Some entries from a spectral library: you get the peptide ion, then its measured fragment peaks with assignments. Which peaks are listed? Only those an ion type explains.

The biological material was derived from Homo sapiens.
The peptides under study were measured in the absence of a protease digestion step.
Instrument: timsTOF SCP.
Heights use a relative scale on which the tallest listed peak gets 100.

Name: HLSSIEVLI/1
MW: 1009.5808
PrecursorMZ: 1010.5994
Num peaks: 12
251.155 9 b2
338.193 18 b3
407.205 39 b4-H2O
417.203 21 internal SSIE
510.312 5 a5
538.312 9 b5
667.345 100 b6
738.413 11 a7
748.389 9 b7-H2O
766.409 40 b7
879.496 38 b8
992.565 14 prec-H2O
Assignment confidence: 98%